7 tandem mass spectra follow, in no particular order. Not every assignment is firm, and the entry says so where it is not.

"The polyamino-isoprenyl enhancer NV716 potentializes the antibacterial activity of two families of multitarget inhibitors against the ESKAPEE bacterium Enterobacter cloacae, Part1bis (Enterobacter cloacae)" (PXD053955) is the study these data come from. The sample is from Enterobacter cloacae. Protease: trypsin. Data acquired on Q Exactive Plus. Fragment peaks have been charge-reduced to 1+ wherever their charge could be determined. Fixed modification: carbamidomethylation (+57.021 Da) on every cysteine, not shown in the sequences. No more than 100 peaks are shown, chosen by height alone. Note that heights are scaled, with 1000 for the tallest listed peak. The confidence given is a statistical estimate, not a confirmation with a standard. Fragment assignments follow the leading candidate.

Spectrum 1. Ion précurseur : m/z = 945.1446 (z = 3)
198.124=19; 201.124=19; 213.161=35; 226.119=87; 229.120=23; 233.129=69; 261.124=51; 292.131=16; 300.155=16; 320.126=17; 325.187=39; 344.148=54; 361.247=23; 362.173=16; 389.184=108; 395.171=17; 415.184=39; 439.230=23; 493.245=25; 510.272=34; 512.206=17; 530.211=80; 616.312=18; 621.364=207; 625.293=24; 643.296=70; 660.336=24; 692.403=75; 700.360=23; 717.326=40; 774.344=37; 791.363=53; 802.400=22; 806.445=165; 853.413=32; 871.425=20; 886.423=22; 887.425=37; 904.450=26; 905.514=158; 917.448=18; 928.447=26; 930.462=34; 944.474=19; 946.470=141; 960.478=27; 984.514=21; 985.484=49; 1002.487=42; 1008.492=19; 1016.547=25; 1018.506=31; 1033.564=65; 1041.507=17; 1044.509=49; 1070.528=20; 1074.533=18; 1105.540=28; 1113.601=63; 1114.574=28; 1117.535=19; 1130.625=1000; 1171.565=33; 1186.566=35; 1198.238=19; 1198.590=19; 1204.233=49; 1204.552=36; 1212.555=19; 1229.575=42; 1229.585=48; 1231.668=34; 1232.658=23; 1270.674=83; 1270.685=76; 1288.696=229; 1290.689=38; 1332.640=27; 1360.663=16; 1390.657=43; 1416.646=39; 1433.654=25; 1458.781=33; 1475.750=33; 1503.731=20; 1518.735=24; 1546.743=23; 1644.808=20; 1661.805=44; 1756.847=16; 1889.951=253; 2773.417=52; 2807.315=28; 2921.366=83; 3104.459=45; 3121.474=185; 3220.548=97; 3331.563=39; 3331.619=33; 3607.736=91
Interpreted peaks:
- y3 +TLK, 361.25
- y5 +PY, 621.36
- y6 +A, 692.40
- y7 +N, 806.45
- y8 +V, 905.51
- y9 +Q, 1033.56
- y10 +P, 1130.63
- y11 +T, 1231.67
- y12 +G, 1288.70
- b3 +ADL, 300.16
- b4 +D, 415.18
- b5 +D, 530.21
- b6 +I, 643.30
- b8 +KD, 886.42
- y9-NH3, 1016.55
- y10-NH3, 1113.60
- y12-H2O, 1270.67
- b5-H2O, 512.21
- internal PQ-CO, 198.12
- internal DL-CO, 201.12
- internal PQ, 226.12
- internal DL, 229.12
- internal PY-CO, 233.13
- internal PY, 261.12
- internal DFG, 320.13
- internal PQV, 325.19
- internal DLD, 344.15
- internal PYT, 362.17
- internal PQVN, 439.23
- internal PQVNA, 510.27
Possible peptides:
1. ADLDDIKDGK(+42.01)DFGIGTPQVNAPYTLK (0.90)
2. ADLDDIK(+42.01)DGKDFGIGTPQVNAPYTLK (0.05)
These differ only in where the modification sits.
Chemical formula: C126H197N31O43; Precursor error: -2.2 ppm; Source protein: 3-hydroxy-5-phosphonooxypentane-2,4-dione thiolase (lsrF, A0A7H8UDP2); Location: 2-27; Measured neutral mass: 2832.412 Da

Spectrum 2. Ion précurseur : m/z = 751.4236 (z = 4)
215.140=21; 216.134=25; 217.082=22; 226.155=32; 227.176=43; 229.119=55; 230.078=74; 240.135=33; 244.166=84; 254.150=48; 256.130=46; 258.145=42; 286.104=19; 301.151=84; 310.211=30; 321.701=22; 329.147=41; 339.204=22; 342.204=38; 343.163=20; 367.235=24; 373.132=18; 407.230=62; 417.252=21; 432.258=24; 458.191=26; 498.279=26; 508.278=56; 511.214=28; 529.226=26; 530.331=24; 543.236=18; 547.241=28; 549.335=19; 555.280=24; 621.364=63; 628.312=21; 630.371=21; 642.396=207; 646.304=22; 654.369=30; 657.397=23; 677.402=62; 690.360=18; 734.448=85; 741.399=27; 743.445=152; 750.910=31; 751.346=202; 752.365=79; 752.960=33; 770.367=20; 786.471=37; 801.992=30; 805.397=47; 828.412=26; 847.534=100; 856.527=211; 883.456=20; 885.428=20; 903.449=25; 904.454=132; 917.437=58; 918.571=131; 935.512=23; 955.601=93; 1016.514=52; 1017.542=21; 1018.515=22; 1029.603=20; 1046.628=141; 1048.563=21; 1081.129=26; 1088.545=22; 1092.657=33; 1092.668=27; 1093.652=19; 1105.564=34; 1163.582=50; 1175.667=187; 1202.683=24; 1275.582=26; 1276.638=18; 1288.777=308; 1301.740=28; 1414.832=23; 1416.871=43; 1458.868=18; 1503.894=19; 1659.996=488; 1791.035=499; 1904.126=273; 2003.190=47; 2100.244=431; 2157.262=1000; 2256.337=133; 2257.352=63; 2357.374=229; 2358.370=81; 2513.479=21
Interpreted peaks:
- y4, 432.26
- y6 +PI, 642.40
- y6^2+, 321.70
- y7 +T, 743.45
- y8 +L, 856.53
- y9 +V, 955.60
- y10 +H, 1092.66
- y12 +PV, 1288.78
- y13 +K, 1416.87
- y14 +S, 1503.89
- y15^2+ +V, 801.99
- y16 +G, 1660.00
- y17 +M, 1791.04
- y18 +L, 1904.13
- y19 +V, 2003.19
- y20 +P, 2100.24
- y21 +G, 2157.26
- y22 +V, 2256.34
- y23 +T, 2357.37
- y23^3+, 786.47
- y25 +GV, 2513.48
- b6, 547.24
- b7 +V, 646.30
- b10 +TVG, 903.45
- b3-H2O, 256.13
- b4-H2O, 343.16
- b6-H2O, 529.23
- b9-H2O, 828.41
- b10-H2O, 885.43
- internal LT, 215.14
- internal SK, 216.13
- internal SE, 217.08
- internal KP, 226.16
- internal GVT-H2O, 240.14
- internal VGP, 254.15
- internal GVT, 258.15
- internal PVL, 310.21
- internal GPVL, 367.24
- internal PVLMG, 498.28
- y10 isotope, 1093.65
- y22 isotope, 2257.35
- y23 isotope, 2358.37
Possible peptides:
1. VSSSEGVTVGPVLMGVSKPVHVLTPIASVR (0.99)
Chemical formula: C133H228N36O40S; Precursor error: +0.6 ppm; Source protein: NADP-dependent malic enzyme (TUM16652_17440, A0ABD0BNR8); Location: 712-741; Measured neutral mass: 3001.665 Da

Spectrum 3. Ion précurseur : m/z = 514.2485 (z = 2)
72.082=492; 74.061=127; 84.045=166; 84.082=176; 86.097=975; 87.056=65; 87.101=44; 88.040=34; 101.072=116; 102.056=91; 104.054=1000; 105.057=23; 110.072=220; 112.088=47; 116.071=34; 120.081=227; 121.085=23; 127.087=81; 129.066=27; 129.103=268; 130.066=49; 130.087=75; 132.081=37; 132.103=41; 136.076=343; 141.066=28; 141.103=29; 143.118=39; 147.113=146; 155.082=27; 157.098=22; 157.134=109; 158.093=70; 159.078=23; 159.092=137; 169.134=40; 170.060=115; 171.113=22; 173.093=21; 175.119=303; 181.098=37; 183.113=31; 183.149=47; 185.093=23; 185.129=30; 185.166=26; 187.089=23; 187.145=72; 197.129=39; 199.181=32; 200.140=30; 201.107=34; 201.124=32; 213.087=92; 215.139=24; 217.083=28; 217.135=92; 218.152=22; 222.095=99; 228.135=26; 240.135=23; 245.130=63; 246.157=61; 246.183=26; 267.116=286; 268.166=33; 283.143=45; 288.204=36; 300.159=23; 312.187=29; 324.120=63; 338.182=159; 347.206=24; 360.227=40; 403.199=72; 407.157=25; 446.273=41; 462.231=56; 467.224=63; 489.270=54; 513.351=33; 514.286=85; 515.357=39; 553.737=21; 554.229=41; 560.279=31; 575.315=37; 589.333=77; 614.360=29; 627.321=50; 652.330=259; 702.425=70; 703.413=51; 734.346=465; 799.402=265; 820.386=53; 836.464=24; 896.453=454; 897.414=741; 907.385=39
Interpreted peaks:
- y1 +K, 147.11
- y2 +V, 246.18
- y3 +N, 360.23
- y4 +E, 489.27
- y5 +Y, 652.33
- y6 +F, 799.40
- y7 +P, 896.45
- y1-H2O, 129.10
- y1-NH3, 130.09
- a2, 201.11
- internal YEN, 407.16
- internal FYEN, 554.23
- imm. V, 72.08
- imm. E-H2O, 84.05
- imm. K-NH3, 84.08
- imm. N, 87.06
- imm. E, 102.06
- imm. M, 104.05
- imm. F, 120.08
- imm. Y, 136.08
- imm. M isotope, 105.06
- imm. F isotope, 121.09
Possible peptides:
1. MPFYENVK (0.99)
Chemical formula: C48H70N10O13S; Precursor error: -2.0 ppm; Measured neutral mass: 1026.482 Da

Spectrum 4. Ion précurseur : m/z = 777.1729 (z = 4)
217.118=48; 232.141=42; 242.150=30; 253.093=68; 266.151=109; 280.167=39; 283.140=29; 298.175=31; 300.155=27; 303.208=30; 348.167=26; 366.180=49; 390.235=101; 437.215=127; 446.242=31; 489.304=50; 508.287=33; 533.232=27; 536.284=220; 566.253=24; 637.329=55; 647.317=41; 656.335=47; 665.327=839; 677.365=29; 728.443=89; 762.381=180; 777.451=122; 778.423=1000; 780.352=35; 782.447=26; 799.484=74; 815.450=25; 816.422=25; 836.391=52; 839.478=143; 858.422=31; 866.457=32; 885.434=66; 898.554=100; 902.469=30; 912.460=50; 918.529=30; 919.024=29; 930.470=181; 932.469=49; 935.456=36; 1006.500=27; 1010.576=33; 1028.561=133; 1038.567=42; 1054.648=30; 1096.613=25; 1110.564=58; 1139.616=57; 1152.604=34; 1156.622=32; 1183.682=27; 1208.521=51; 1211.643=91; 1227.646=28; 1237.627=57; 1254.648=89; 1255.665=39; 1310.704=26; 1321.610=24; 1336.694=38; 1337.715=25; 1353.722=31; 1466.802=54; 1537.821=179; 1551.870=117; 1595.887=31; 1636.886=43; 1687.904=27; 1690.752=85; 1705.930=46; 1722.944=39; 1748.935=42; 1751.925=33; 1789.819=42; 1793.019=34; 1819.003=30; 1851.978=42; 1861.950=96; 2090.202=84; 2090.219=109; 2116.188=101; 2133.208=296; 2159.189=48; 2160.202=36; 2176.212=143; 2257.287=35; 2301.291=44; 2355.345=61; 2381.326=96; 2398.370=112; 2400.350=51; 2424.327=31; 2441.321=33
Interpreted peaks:
- y2 +KR, 303.21
- y14, 1537.82
- y15 +V, 1636.89
- y16 +D, 1751.93
- b8, 816.42
- b10 +LV, 1028.56
- b11 +Q, 1156.62
- b17, 1722.94
- y7-H2O, 782.45
- y20-H2O, 2159.19
- b9-NH3, 912.46
- b11-NH3, 1139.62
- b13-NH3, 1337.72
- b17-NH3, 1705.93
- y20-H2O isotope, 2160.20
Possible peptides:
1. LNTEGSLTLVQVVDVPGQVQPMVVSPDKR (0.90)
Chemical formula: C135H229N37O44S; Precursor error: +2.7 ppm; Source protein: 6-phosphogluconolactonase (pgl, A0ABD0BUN2); Location: 20-48; Measured neutral mass: 3104.662 Da

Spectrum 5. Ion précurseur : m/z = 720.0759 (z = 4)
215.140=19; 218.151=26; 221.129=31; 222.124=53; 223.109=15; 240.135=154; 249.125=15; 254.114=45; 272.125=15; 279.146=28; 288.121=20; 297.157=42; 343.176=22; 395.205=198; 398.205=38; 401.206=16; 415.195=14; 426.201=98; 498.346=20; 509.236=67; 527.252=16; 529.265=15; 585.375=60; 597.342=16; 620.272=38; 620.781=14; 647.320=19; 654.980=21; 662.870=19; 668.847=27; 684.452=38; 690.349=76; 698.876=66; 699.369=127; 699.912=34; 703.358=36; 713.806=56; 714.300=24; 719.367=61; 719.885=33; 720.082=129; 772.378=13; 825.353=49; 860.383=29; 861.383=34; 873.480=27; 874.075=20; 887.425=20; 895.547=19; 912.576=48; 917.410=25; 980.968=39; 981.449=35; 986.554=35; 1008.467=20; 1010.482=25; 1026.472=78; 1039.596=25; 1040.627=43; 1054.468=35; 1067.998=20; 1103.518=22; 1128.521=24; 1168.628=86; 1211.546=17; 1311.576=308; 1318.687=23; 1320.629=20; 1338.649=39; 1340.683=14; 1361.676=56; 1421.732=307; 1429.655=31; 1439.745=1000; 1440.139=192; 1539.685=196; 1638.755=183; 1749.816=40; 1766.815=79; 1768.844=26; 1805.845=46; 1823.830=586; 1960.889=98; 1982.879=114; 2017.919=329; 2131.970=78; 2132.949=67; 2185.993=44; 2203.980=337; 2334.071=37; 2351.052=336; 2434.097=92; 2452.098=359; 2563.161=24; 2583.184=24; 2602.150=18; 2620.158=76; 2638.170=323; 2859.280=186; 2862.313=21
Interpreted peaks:
- y3 +GYR, 395.21
- y6 +WED, 825.35
- y10, 1311.58
- y11^2+ +D, 713.81
- y12 +L, 1539.69
- y13 +V, 1638.76
- y14 +Q, 1766.82
- y15 +G, 1823.83
- y16 +H, 1960.89
- y17 +G, 2017.92
- y19 +AD, 2203.98
- y20 +F, 2351.05
- y21 +T, 2452.10
- y23 +GE, 2638.17
- b2 +(-17.03)-QK, 240.14
- b3 +G, 297.16
- b4 +E, 426.20
- b5 +T, 527.25
- b8 +FAD, 860.38
- b9 +G, 917.41
- b10 +H, 1054.47
- b12^2+ +GQ, 620.27
- y15-H2O, 1805.85
- y19-H2O, 2185.99
- y21-H2O, 2434.10
- y23-H2O, 2620.16
- b2-H2O, 222.12
- b2-NH3, 223.11
- b3-H2O, 279.15
- b5-H2O, 509.24
- a4, 398.21
- a10, 1026.47
- prec^4+, 720.08
- internal TF-CO, 221.13
- internal TF, 249.13
- internal GET, 288.12
Possible peptides:
1. (-17.03)-QKGETFADGHGQVLDTNRDWEDGYR (0.99)
Chemical formula: C123H177N37O44; Precursor error: -0.2 ppm; Measured neutral mass: 2876.274 Da

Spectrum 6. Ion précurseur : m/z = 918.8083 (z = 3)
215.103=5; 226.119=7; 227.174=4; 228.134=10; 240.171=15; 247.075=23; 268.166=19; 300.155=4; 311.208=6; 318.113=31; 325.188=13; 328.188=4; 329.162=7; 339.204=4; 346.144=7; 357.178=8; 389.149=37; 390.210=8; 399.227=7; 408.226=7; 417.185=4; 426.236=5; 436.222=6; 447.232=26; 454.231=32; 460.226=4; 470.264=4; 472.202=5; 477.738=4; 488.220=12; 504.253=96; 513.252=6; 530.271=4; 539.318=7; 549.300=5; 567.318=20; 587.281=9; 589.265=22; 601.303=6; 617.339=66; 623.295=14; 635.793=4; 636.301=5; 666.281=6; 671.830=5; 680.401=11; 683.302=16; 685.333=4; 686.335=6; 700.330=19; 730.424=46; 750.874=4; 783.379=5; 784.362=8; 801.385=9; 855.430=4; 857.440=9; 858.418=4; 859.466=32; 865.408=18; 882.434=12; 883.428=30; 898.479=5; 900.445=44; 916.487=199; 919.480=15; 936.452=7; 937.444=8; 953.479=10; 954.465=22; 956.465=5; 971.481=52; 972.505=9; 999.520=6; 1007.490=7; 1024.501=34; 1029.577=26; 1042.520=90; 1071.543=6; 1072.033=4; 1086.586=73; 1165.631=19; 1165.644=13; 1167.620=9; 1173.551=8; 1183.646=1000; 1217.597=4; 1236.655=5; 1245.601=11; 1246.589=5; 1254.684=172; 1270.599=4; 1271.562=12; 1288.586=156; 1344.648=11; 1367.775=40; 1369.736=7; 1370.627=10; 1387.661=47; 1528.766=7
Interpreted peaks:
- y11, 1183.65
- b11, 1173.55
- b12 +D, 1288.59
- y11-H2O, 1165.63
- b12-NH3, 1271.56
- internal NL, 228.13
- internal IAD, 300.16
- internal DAVI, 399.23
Possible peptides:
1. GLAEQQNLDGFDAVINLAGEPIADKR (0.50)
2. DAEAINIAGSLRMQSYRLGYELQR (0.05)
Different peptides fit this precursor.
Measured neutral mass: 2753.403 Da

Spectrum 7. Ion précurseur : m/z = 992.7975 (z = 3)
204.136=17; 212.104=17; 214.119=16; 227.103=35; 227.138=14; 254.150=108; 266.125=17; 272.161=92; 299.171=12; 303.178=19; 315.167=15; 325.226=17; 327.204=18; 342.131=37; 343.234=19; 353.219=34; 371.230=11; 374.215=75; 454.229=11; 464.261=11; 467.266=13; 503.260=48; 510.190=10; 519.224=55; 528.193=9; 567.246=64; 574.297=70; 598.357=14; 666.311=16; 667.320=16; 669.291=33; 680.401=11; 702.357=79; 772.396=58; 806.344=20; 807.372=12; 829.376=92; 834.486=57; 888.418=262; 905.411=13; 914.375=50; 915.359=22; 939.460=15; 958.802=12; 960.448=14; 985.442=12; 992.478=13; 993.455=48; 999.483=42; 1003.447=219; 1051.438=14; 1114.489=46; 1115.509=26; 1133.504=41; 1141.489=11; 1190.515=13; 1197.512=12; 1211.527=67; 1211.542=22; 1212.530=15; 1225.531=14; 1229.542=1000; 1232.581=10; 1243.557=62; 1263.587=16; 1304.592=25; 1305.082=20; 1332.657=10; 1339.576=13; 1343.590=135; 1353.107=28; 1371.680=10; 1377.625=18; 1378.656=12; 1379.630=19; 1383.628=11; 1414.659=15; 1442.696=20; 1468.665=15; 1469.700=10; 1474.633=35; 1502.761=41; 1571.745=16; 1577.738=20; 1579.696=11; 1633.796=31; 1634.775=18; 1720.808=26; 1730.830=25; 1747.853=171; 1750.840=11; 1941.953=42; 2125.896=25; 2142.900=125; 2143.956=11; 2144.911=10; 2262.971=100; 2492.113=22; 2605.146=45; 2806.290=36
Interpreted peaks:
- y2 +QR, 303.18
- y3 +A, 374.22
- y4 +E, 503.26
- y5 +A, 574.30
- y6 +Q, 702.36
- y8 +GE, 888.42
- y9 +D, 1003.45
- y11 +PE, 1229.54
- y12 +N, 1343.59
- y13 +M, 1474.63
- y20, 2142.90
- y23 +LVH, 2492.11
- y25^2+ +VN, 1353.11
- y26 +T, 2806.29
- b3 +GIT, 272.16
- b4 +V, 371.23
- b6 +NL, 598.36
- b8 +VH, 834.49
- b15, 1502.76
- b16 +M, 1633.80
- b17 +N, 1747.85
- y9-H2O, 985.44
- y10-H2O, 1114.49
- y11-H2O, 1211.53
- y20-NH3, 2125.90
- b3-H2O, 254.15
- b4-H2O, 353.22
- b5-H2O, 467.27
- b7-NH3, 680.40
- b17-NH3, 1730.83
- a4, 343.23
- internal NP, 212.10
- internal VN, 214.12
- internal PE, 227.10
- internal TVN, 315.17
- internal VNL, 327.20
- internal PED, 342.13
- internal NLVH, 464.26
- internal PEDGE, 528.19
- y11-H2O isotope, 1212.53
Possible peptides:
1. GITVNLVHPGPTNSDMNPEDGEQAEAQR (0.99)
Chemical formula: C122H194N38O47S; Precursor error: +0.9 ppm; Measured neutral mass: 2975.371 Da